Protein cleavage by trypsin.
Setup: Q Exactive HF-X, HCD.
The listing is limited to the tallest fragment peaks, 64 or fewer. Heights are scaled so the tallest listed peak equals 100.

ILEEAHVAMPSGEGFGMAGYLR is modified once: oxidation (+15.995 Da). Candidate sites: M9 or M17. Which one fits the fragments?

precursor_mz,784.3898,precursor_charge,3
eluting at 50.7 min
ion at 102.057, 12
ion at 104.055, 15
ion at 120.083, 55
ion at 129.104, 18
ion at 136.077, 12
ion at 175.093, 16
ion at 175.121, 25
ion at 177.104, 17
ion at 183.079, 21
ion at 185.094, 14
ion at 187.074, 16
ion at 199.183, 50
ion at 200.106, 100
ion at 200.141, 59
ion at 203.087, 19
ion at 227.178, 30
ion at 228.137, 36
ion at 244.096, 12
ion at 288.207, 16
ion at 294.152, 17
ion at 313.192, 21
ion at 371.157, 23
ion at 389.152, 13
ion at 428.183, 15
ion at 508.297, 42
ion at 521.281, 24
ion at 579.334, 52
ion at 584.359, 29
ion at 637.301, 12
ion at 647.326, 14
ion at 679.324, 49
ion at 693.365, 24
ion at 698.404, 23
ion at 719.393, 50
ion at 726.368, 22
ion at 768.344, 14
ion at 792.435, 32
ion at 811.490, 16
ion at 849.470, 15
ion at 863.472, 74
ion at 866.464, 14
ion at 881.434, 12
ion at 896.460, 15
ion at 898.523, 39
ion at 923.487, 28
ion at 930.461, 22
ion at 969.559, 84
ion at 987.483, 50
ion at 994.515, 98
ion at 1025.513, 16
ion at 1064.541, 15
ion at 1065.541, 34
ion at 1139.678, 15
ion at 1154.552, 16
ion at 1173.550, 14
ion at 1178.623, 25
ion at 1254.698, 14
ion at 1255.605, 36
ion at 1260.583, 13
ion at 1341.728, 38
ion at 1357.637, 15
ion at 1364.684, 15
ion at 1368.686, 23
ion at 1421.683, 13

The location is M17: ILEEAHVAMPSGEGFGM(ox)AGYLR. Agreement with y_13^2 at 679.324, y_9 at 987.483 and b_9 at 994.515 is found for M17 but not for M9.

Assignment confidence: 0.99
Assignments:
* 102.057 = imm(E)
* 104.055 = imm(M)
* 120.083 = imm(F)
* 136.077 = imm(Y)
* 175.093 = int(AM-CO)
* 175.121 = y_1
* 185.094 = int(PS)
* 187.074 = int(GE)
* 199.183 = a_2
* 203.087 = int(AM)
* 227.178 = b_2
* 244.096 = int(GEG)
* 288.207 = y_2
* 428.183 = int(PSGEG)
* 508.297 = y_4
* 579.334 = y_5
* 647.326 = y_13-CH4SO^2
* 679.324 = y_13^2
* 693.365 = b_6
* 719.393 = y_7-CH4SO
* 726.368 = y_6
* 792.435 = b_7
* 863.472 = b_8
* 866.464 = y_8-CH4SO
* 923.487 = y_9-CH4SO
* 930.461 = y_8
* 987.483 = y_9
* 994.515 = b_9
* 1173.550 = y_11
* 1260.583 = y_12
* 1357.637 = y_13
* 1421.683 = b_14
Further peaks fit a co-eluting peptide: AQLTEEDFINIM(ox)K, charge 2, m/z 784.40; its peaks: b_2 200.106, y_2 294.152, b_3 313.192, y_4 521.281, y_7 896.460, y_8 1025.513, y_9 1154.552, y_10 1255.605, y_11 1368.686